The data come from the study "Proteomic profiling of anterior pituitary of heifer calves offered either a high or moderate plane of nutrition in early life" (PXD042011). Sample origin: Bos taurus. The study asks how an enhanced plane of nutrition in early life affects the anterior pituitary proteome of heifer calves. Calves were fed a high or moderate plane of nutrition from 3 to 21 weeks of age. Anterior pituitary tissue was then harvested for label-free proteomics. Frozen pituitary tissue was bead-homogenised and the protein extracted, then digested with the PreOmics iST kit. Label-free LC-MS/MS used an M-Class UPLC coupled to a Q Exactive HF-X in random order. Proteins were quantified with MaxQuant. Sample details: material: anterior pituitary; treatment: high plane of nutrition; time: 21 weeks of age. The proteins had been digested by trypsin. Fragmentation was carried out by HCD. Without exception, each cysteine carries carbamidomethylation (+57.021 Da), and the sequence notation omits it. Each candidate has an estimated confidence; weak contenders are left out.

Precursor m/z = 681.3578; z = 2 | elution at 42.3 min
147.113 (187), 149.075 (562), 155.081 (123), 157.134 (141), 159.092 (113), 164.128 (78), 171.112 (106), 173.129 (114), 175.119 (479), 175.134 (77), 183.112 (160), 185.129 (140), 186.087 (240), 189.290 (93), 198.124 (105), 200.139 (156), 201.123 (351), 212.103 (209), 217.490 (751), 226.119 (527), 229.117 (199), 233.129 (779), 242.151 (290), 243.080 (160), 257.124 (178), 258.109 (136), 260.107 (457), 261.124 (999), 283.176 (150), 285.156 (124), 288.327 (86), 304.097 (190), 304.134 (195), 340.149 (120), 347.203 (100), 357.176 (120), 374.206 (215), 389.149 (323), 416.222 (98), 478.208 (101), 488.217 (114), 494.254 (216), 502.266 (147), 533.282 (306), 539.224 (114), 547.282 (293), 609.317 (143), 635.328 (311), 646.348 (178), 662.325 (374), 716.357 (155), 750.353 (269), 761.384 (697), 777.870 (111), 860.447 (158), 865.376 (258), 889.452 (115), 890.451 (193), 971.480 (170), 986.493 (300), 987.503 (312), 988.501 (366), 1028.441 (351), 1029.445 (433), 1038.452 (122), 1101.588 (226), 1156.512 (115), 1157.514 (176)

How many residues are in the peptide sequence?
Its length is 13 residues.

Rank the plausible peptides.
PYIQVDVGGGQTK, probability 99%

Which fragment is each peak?
147.113 [y(1)]; 233.129 [a(2)]; 261.124 [b(2)]; 374.206 [b(3)]; 502.266 [b(4)]; 547.282 [y(6)]; 646.348 [y(7)]; 716.357 [b(6)]; 761.384 [y(8)]; 860.447 [y(9)]; 971.480 [y(10)-NH3]; 986.493 [b(10)]; 987.503 [b(10) M+1]; 988.501 [y(10)]; 1101.588 [y(11)]

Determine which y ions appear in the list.
y1, y6, y7, y8, y9, y10 and y11.

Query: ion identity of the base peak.
The peak at m/z 261.124 comes from b(2), that is, the first 2 residues (PY), charge 1+.

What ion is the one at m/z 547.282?
The signal at m/z 547.282 corresponds to y(6), namely the last 6 residues (GGGQTK), charge 1+.